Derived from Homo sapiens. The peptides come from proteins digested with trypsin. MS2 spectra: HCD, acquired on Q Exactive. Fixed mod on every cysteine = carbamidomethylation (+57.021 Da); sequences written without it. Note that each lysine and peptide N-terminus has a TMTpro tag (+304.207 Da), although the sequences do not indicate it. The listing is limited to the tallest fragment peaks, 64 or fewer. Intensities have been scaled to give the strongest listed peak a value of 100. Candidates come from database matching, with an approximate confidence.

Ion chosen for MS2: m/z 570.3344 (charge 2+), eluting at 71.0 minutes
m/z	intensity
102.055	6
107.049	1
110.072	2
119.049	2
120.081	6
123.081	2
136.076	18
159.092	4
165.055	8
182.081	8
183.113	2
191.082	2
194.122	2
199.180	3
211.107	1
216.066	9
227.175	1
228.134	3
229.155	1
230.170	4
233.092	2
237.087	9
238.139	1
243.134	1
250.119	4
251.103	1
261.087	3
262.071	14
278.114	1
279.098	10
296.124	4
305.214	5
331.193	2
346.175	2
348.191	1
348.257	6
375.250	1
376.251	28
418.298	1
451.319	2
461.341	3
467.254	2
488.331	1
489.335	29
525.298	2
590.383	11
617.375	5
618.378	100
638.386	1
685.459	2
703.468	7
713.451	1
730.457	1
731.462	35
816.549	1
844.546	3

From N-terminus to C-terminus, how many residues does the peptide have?
The peptide has 7 residues.

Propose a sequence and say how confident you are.
ALELLNY (99%)

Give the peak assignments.
imm. E (102.055); imm. Y (136.076); y(1) (182.081); int. LL-28 (199.180); int. LL (227.175); int. LN (228.134); int. LE (243.134); y(2)-18 (278.114); y(2)-17 (279.098); y(2) (296.124); cleaved tag (305.214); a(1) (348.257); b(1) (376.251); a(2) (461.341); b(2) (489.335); a(3) (590.383); b(3) (618.378); a(4) (703.468); b(4)-18 (713.451); b(4) (731.462); a(5) (816.549); b(5) (844.546)

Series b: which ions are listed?
b1, b2, b3, b4 and b5.

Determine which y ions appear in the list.
y1 and y2.

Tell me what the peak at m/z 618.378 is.
m/z: 618.378 | Ion: b(3) | Description: the first 3 residues (ALE), charge 1+